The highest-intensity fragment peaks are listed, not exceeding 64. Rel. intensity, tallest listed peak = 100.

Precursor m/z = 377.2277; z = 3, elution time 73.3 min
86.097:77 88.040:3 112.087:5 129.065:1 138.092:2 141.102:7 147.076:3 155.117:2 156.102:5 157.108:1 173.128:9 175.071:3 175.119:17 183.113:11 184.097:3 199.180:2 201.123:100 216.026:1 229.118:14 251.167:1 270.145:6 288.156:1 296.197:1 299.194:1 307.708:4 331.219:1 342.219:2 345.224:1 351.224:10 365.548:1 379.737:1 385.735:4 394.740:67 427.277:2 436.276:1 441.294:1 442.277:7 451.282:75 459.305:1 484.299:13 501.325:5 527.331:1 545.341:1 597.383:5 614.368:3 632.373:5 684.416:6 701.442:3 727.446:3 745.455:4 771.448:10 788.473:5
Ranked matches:
1. DLISSLGLRR (0.99)
Modified residues: none | Molecular formula: C48H88N16O15 | Calculated monoisotopic mass: 1128.6615 Da | Precursor mass error: -0.2 ppm | Intensity explained: 87% | Bonds covered: 7 of 9 | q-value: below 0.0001 | Taxon: Streptococcus mutans | Residues the ladder does not order: D1-L2, G7-L8
Annotated peaks: immonium L/I (86.097); a1 (88.040); immonium R-NH3 (112.087); int SS-CO (147.076); y1-H2O (157.108); int SS (175.071); y1 (175.119); a2 (201.123); b2 (229.118); y4(2+) (251.167); int ISS-H2O (270.145); int ISS (288.156); y5-NH3(2+) (299.194); y5(2+) (307.708); y2 (331.219); y6-H2O(2+) (342.219); y6(2+) (351.224); y7-H2O(2+) (385.735); y7(2+) (394.740); y3-NH3 (427.277); y8-H2O(2+) (442.277); y8(2+) (451.282); y4-NH3 (484.299); y4 (501.325); y5-NH3 (597.383); y6-NH3 (684.416); y6 (701.442); y7-NH3 (771.448); y7 (788.473)

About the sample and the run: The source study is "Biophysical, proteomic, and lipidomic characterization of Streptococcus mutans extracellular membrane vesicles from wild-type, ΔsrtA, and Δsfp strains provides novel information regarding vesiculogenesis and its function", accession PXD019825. The sample under study is from Streptococcus mutans serotype C. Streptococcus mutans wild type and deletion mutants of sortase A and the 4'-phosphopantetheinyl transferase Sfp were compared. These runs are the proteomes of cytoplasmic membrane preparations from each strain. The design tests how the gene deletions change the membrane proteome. Sample details: material: cytoplasmic membrane; medium: Terleckyj defined medium; genotype: sfp deletion. The proteins underwent trypsin digestion. Which instrument? Q Exactive HF.